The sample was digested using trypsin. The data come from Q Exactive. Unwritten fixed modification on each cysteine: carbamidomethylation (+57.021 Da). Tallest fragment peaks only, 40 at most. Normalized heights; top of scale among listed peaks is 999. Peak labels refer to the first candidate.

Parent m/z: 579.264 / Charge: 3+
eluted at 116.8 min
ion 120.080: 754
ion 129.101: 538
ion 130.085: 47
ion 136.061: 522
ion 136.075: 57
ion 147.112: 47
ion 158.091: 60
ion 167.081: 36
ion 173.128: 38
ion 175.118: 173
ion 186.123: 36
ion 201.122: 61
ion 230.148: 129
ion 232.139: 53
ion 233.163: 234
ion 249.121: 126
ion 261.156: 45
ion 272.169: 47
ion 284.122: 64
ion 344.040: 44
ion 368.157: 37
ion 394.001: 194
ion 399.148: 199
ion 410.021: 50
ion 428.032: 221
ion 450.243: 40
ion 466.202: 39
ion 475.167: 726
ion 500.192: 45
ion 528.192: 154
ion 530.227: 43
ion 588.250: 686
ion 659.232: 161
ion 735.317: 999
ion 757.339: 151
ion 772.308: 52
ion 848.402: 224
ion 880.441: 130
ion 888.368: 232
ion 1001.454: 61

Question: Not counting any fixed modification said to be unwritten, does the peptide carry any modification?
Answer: Yes, this peptide has phosphorylation on Y12.

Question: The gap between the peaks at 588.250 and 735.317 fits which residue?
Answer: For a gap of 147.067, the match is phenylalanine (F), with residue mass 147.068.

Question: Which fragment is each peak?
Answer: {"y1 +R": 175.118, "y2 +G": 232.139, "y3 +Y[Phospho]": 475.167, "y4 +I": 588.250, "y5 +F": 735.317, "y6 +L": 848.402, "b2 +TK": 230.148, "b8": 888.368, "b9 +L": 1001.454, "y1-NH3": 158.091, "internal-LF-CO": 233.163, "internal-LF": 261.156, "internal-PAD": 284.122, "internal-PADD": 399.148, "internal-PADDE": 528.192, "internal-PADDEM": 659.232, "immonium F": 120.080, "immonium Y": 136.075}

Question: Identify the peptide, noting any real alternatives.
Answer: TKPADDEMLFIY[Phospho]GR
Est. probability: 0.99

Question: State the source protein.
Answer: Acyl-CoA-binding protein (DBI, A0A1D5QGH2, Macaca mulatta), residues 78 to 91; number of other genes with the same peptide: 1.

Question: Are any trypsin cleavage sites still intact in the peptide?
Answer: Missed sites: 0.